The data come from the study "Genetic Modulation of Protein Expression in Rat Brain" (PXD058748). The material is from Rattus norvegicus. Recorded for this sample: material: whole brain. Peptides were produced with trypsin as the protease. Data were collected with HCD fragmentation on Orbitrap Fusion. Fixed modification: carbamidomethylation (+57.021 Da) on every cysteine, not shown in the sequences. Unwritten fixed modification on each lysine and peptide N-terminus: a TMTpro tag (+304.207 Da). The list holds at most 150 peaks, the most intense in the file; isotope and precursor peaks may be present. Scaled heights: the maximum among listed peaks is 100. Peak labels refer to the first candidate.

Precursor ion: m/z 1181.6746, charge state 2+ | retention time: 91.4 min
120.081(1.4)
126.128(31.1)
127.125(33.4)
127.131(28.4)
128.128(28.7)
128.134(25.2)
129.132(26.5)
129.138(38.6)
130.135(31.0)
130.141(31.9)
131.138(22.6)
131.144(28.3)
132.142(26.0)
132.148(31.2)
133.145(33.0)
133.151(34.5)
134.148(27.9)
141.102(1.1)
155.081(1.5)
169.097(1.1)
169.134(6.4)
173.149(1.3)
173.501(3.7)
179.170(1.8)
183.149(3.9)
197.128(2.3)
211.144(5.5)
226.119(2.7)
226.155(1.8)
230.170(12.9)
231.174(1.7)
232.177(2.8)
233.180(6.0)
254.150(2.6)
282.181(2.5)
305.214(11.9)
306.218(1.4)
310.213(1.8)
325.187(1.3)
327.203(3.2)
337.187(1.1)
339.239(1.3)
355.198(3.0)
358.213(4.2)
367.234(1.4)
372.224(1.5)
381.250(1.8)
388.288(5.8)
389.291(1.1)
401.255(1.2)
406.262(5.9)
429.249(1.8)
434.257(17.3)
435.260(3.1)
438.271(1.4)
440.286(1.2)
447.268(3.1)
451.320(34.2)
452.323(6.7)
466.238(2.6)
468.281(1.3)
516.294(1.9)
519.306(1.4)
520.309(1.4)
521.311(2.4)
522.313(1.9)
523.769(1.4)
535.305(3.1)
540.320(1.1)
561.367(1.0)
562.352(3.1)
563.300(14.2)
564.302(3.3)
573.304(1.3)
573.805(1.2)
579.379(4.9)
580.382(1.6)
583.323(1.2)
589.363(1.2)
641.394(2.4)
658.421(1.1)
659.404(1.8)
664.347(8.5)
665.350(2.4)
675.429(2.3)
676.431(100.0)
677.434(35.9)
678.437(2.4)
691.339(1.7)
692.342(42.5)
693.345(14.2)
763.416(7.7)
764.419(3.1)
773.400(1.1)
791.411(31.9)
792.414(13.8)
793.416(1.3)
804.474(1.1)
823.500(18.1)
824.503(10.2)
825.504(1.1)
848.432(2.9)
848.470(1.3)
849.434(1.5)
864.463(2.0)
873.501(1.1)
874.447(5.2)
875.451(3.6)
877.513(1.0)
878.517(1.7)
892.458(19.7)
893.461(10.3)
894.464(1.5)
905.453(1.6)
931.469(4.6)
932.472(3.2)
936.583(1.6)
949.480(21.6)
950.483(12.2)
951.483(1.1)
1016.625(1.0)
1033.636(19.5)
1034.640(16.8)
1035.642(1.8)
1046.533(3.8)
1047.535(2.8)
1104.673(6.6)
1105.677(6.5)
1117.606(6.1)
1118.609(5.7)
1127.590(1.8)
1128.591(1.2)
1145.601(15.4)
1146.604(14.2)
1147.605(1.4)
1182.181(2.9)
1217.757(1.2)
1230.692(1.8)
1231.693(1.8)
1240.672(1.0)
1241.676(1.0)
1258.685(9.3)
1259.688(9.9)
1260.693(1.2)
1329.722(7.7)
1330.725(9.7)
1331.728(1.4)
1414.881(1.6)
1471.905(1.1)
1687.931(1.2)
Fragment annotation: y1 +K 451.320, y2 +Q 579.379, y3 +P 676.431, y4 +F 823.500, y5 +L 936.583, y6 +P 1033.636, y7 +A 1104.673, y8 +I 1217.757, b1 +E 434.257, b2 +E 563.300, b3 +E 692.342, b4 +V 791.411, b5 +T 892.458, b6 +G 949.480, b7 +P 1046.533, b8 +V 1145.601, b9 +I 1258.685, b10 +A 1329.722, y2-H2O 561.367, y2-NH3 562.352, y3-H2O 658.421, y3-NH3 659.404, b4-H2O 773.400, b5-H2O 874.447, b6-H2O 931.469, b8-H2O 1127.590, b9-H2O 1240.672, a1 406.262, a2 535.305, a3 664.347, a4 763.416, a5 864.463, a8 1117.606, a9 1230.692, internal AP-CO 141.102, internal GP 155.081, internal AP 169.097, internal PV-CO 169.134, internal PL-CO 183.149, internal PV 197.128, internal PL 211.144, internal PQ 226.119, internal GPV 254.150, internal IAP 282.181, internal PVI 310.213, internal VTGP 355.198, internal PLF 358.213, internal GPVI 367.234, internal PVIA 381.250, internal APLF 429.249, internal PLFPQ 583.323, immonium F 120.081, whole tag 305.214, reporter ion 126.128, reporter ion 127.125, reporter ion 127.131, reporter ion 128.128, reporter ion 128.134, reporter ion 129.132, reporter ion 129.138, reporter ion 130.135, reporter ion 130.141, reporter ion 131.138, reporter ion 131.144, reporter ion 132.142, reporter ion 132.148, reporter ion 133.145, reporter ion 133.151, reporter ion 134.148, whole tag isotope 306.218, b1 isotope 435.260, y1 isotope 452.323, b2 isotope 564.302, y2 isotope 580.382, a3 isotope 665.350, y3 isotope 677.434, y3 2nd isotope 678.437, b3 isotope 693.345, a4 isotope 764.419, b4 isotope 792.414, b4 2nd isotope 793.416, y4 isotope 824.503, y4 2nd isotope 825.504, b5-H2O isotope 875.451, b5 isotope 893.461, b5 2nd isotope 894.464, b6-H2O isotope 932.472, b6 isotope 950.483, b6 2nd isotope 951.483, y6 isotope 1034.640, y6 2nd isotope 1035.642, b7 isotope 1047.535, y7 isotope 1105.677, a8 isotope 1118.609, b8-H2O isotope 1128.591, b8 isotope 1146.604, b8 2nd isotope 1147.605, a9 isotope 1231.693, b9-H2O isotope 1241.676, b9 isotope 1259.688, b9 2nd isotope 1260.693, b10 isotope 1330.725, b10 2nd isotope 1331.728
Peptide candidates:
* EEEVTGPVIAPLFPQK (prob. 99%)
Molecular formula: C97[13C]14H178N20[15N]4O31
Calculated mass: 2361.3441 Da
Share of listed intensity explained: 92%
Bond coverage: 15 of 15
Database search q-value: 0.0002
Precursor neutral mass: 2361.335 Da
Order not fixed by the main ion series: none